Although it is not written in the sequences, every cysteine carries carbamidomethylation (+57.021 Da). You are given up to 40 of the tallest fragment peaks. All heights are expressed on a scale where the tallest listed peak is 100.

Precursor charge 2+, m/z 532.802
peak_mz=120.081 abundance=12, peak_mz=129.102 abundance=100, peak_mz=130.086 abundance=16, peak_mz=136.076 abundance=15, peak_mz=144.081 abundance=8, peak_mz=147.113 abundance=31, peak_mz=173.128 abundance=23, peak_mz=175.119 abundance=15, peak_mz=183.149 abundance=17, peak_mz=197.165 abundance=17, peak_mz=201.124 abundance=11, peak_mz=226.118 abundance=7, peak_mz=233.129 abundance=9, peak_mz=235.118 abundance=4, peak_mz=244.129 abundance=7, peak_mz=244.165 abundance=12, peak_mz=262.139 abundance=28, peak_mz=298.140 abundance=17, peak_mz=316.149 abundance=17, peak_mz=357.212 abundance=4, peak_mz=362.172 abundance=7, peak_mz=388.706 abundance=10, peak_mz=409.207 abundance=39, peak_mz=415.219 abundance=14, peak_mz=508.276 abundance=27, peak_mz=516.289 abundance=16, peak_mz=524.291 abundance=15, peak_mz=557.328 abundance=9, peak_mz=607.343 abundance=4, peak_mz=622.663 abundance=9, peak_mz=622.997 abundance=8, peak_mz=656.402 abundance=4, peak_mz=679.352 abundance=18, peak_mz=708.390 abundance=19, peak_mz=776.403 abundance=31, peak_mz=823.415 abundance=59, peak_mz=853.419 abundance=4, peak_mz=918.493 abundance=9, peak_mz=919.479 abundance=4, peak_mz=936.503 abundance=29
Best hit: KIDTVVFDK [very high]
Modifications: none | Formula: C49H81N11O15 | Share of listed intensity explained: 72% | Backbone bonds with an ion: 8 of 8 | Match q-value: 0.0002 | Protein: Probable copper-exporting P-type ATPase V (ctpV, P9WPS3) | Protein positions: 453-461 | Species: Mycobacterium tuberculosis | Stretches of unproven order: none
Identified fragments:
peak_mz=120.081 abundance=12 annotation=immonium F, peak_mz=129.102 abundance=100 annotation=y1-H2O, peak_mz=130.086 abundance=16 annotation=y1-NH3, peak_mz=136.076 abundance=15 annotation=unknown, peak_mz=144.081 abundance=8 annotation=unknown, peak_mz=147.113 abundance=31 annotation=y1, peak_mz=173.128 abundance=23 annotation=int. TV-CO, peak_mz=175.119 abundance=15 annotation=unknown, peak_mz=183.149 abundance=17 annotation=unknown, peak_mz=197.165 abundance=17 annotation=unknown, peak_mz=201.124 abundance=11 annotation=int. TV, peak_mz=226.118 abundance=7 annotation=unknown, peak_mz=233.129 abundance=9 annotation=unknown, peak_mz=235.118 abundance=4 annotation=unknown, peak_mz=244.129 abundance=7 annotation=y2-H2O, peak_mz=244.165 abundance=12 annotation=unknown, peak_mz=262.139 abundance=28 annotation=y2, peak_mz=298.140 abundance=17 annotation=int. DTV-H2O, peak_mz=316.149 abundance=17 annotation=int. DTV, peak_mz=357.212 abundance=4 annotation=b3, peak_mz=362.172 abundance=7 annotation=int. VFD, peak_mz=388.706 abundance=10 annotation=unknown, peak_mz=409.207 abundance=39 annotation=y3, peak_mz=415.219 abundance=14 annotation=int. DTVV, peak_mz=508.276 abundance=27 annotation=y4, peak_mz=516.289 abundance=16 annotation=unknown, peak_mz=524.291 abundance=15 annotation=p-NH3++, peak_mz=557.328 abundance=9 annotation=b5, peak_mz=607.343 abundance=4 annotation=y5, peak_mz=622.663 abundance=9 annotation=unknown, peak_mz=622.997 abundance=8 annotation=unknown, peak_mz=656.402 abundance=4 annotation=b6, peak_mz=679.352 abundance=18 annotation=unknown, peak_mz=708.390 abundance=19 annotation=y6, peak_mz=776.403 abundance=31 annotation=unknown, peak_mz=823.415 abundance=59 annotation=y7, peak_mz=853.419 abundance=4 annotation=unknown, peak_mz=918.493 abundance=9 annotation=b8, peak_mz=919.479 abundance=4 annotation=y8-NH3, peak_mz=936.503 abundance=29 annotation=y8

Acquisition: The sample originates from Mycobacterium tuberculosis TBR27. Experimental condition: material: inner membrane domain fraction; medium: Middlebrook 7H9 with OADC. Enzymatic digestion was performed using trypsin. Data were collected on Q Exactive.